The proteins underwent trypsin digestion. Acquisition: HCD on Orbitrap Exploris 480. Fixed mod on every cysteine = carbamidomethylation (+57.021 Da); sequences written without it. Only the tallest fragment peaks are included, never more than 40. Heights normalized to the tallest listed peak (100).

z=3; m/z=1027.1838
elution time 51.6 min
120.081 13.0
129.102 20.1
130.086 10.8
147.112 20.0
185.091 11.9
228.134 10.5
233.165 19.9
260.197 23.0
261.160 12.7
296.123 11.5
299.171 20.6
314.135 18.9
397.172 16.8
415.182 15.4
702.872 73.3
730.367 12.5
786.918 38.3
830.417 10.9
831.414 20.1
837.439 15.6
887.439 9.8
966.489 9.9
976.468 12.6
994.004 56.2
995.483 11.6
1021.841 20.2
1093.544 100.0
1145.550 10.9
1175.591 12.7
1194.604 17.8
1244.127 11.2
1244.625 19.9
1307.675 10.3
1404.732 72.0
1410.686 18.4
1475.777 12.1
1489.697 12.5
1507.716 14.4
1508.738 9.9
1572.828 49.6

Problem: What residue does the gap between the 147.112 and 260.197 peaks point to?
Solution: Peak-to-peak difference 113.085; matches leucine or isoleucine (L/I), residue mass 113.084.

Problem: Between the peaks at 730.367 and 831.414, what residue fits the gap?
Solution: The gap amounts to 101.047; the matching residue is threonine (T) at residue mass 101.048.

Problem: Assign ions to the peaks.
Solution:
| m/z | ion |
|---|---|
| 1093.544 | b9 |
| 702.872 | y11++ |
| 1404.732 | y11 |
| 994.004 | y17++ |
| 1572.828 | y13 |
| 786.918 | y13++ |
| 260.197 | y2 |
| 129.102 | y1-H2O |
| 831.414 | b7 |
| 147.112 | y1 |
| 233.165 | a2 |
| 1244.625 | y21++ isotope |
| 314.135 | internal PSE |
| 1410.686 | b24++ |
| 1194.604 | y9 |
| 837.439 | y14++ |
| 415.182 | internal PSET |
| 1507.716 | b13 |
| 120.081 | immonium F |
| 261.160 | b2 |
| 1175.591 | y20++ |
| 976.468 | b8-H2O |
| 730.367 | b6 |
| 1489.697 | b13-H2O |
| 1475.777 | y12 |
| 185.091 | internal PS |
| 296.123 | internal PSE-H2O |
| 1244.127 | y21++ |
| 130.086 | y1-NH3 |
| 1307.675 | y10 |
| 966.489 | y7 |

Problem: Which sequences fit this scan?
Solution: IFFANHTYVPSETPAPLVEYREEELK
Confidence: 0.99
Runners-up: none

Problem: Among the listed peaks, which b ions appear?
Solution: b2, b6, b7, b9, b13 and b24.

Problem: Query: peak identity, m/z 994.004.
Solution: mz=994.004; ion=y17++; description=the last 17 residues (PSETPAPLVEYREEELK), charge 2+

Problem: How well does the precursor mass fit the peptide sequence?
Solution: Since the calculated m/z is 1027.1852, the error works out to -1.4 ppm.